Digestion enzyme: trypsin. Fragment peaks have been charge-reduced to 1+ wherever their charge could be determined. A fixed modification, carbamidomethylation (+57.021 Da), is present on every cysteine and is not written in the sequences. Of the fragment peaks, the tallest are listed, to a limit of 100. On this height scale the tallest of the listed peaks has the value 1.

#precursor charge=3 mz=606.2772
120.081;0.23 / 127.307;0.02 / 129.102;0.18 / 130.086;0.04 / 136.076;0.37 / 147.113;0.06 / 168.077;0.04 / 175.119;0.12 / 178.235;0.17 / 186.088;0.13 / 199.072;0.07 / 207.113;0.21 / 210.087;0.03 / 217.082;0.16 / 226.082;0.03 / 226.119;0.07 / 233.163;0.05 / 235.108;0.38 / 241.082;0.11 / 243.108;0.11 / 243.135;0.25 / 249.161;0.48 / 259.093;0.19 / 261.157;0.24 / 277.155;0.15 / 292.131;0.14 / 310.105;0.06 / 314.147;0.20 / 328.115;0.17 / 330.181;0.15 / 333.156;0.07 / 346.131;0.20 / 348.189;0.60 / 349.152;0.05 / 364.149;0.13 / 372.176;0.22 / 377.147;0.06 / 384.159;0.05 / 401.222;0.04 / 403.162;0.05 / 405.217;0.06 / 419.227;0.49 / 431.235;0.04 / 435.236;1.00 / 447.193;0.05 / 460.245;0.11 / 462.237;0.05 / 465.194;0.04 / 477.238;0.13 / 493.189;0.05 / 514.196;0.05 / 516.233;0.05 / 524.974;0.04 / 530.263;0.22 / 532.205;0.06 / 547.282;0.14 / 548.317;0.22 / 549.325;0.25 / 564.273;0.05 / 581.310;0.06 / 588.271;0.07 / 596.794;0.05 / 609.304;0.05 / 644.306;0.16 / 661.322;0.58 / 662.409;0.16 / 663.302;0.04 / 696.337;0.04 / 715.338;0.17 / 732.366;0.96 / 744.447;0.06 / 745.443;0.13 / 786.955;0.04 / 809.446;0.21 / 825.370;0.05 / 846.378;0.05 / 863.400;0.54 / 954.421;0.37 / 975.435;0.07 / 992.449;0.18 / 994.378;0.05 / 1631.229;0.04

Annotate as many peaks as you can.
| m/z | ion |
|---|---|
| 147.113 | y1 +K |
| 261.157 | y2 +N |
| 348.189 | y3 +S |
| 419.227 | y4 +A |
| 547.282 | y5 +Q |
| 661.322 | y6 +N |
| 732.366 | y7 +A |
| 863.400 | y8 +M |
| 992.449 | y9 +E |
| 277.155 | b2 +LY |
| 405.217 | b3 +Q |
| 462.237 | b4 +G |
| 609.304 | b5 +F |
| 696.337 | b6 +S |
| 825.370 | b7 +E |
| 954.421 | b8 +E |
| 129.102 | y1-H2O |
| 130.086 | y1-NH3 |
| 330.181 | y3-H2O |
| 530.263 | y5-NH3 |
| 644.306 | y6-NH3 |
| 715.338 | y7-NH3 |
| 846.378 | y8-NH3 |
| 975.435 | y9-NH3 |
| 249.161 | a2 |
| 581.310 | a5 |
| 186.088 | QG internal |
| 199.072 | SE-H2O internal |
| 207.113 | FS-CO internal |
| 217.082 | SE internal |
| 235.108 | FS internal |
| 241.082 | EE-H2O internal |
| 243.108 | NQ internal |
| 259.093 | EE internal |
| 292.131 | YQ internal |
| 314.147 | ANQ internal |
| 333.156 | QGF internal |
| 349.152 | YQG internal |
| 364.149 | FSE internal |
| 120.081 | imm(F) |
| 136.076 | imm(Y) |

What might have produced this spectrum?
- LYQGFSEEMANQASNK - 0.99

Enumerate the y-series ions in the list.
y1, y2, y3, y4, y5, y6, y7, y8 and y9.